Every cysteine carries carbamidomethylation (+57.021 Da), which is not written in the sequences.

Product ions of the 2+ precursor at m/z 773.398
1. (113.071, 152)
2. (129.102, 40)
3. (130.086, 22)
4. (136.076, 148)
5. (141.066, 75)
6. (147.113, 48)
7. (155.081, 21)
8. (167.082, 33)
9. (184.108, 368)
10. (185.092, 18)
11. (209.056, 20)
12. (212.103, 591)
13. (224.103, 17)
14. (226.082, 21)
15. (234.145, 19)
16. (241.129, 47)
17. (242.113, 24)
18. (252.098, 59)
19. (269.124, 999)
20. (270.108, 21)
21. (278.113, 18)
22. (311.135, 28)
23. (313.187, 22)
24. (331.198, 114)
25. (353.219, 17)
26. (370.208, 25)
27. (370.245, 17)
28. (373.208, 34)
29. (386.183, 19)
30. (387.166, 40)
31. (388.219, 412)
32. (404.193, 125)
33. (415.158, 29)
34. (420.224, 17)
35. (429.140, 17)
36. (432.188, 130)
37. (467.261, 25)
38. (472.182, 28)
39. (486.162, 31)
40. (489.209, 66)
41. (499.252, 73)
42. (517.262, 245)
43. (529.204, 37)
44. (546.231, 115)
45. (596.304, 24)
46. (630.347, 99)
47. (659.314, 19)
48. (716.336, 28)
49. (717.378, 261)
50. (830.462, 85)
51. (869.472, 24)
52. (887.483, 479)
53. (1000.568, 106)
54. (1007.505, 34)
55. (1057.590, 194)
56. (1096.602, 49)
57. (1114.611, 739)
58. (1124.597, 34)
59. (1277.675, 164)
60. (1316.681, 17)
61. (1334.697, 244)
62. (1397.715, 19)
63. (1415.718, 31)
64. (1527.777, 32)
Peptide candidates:
1. [Delta:H(2)C(2)]-NAGYGGLGLSIEGPSK: 0.80
Interpreted peaks: {"y1": 147.113, "y2": 234.145, "y3": 331.198, "y4": 388.219, "y5": 517.262, "y6": 630.347, "y7": 717.378, "y8": 830.462, "y9": 887.483, "y10": 1000.568, "y11": 1057.590, "y12": 1114.611, "y13": 1277.675, "y14": 1334.697, "b1": 141.066, "b2": 212.103, "b3": 269.124, "b4": 432.188, "b5": 489.209, "b6": 546.231, "b7": 659.314, "b8": 716.336, "y1-H2O": 129.102, "y1-NH3": 130.086, "y3-H2O": 313.187, "y4-H2O": 370.208, "y5-H2O": 499.252, "y9-H2O": 869.472, "y12-H2O": 1096.602, "y14-H2O": 1316.681, "b3-NH3": 252.098, "b4-NH3": 415.158, "b5-NH3": 472.182, "b6-NH3": 529.204, "a1": 113.071, "a2": 184.108, "a3": 241.129, "a4": 404.193, "GP internal": 155.081, "PS-H2O internal": 167.082, "PS internal": 185.092, "GPS-H2O internal": 224.103, "GPS internal": 242.113, "GYG internal": 278.113, "Imm-Y": 136.076}

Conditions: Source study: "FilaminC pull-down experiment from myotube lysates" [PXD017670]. The study covers Homo sapiens and Mus musculus. Pull-down study testing whether FILIP1 and other myotube proteins bind differently to two filamin C (FLNc) fragments. His-tagged FLNc domains 1-3 and domains 18-21 on Ni-NTA beads were used as bait in lysates of differentiated mouse C2 myotubes, with empty beads as control; one gel band per lane was analysed. Sample conditions: strain: C2 myotubes; material: myotube lysate pull-down eluate (gel band). Enzyme used for proteolysis: trypsin. What were the spectra measured on? Q Exactive. Fragment peaks have been charge-reduced to 1+ wherever their charge could be determined.